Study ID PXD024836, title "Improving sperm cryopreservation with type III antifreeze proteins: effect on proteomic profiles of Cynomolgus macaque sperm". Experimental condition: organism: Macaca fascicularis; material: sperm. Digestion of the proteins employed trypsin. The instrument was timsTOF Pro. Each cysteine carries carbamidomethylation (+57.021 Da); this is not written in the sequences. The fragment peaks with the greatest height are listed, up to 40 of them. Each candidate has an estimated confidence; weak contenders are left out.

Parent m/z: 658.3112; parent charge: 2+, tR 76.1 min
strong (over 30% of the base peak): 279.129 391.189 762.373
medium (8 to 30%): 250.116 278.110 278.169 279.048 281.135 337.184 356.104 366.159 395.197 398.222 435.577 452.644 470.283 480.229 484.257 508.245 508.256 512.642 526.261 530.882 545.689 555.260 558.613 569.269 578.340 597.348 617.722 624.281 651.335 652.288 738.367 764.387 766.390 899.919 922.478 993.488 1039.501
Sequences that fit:
1) NYLYPIWSPY (confidence 55%)
2) other (confidence 45%)
Observed mass: 1314.608 Da
Matched peaks:
279.129: y2
762.373: y6
278.110: b2
764.387: b6
250.116: a2
484.257: int(PIWS)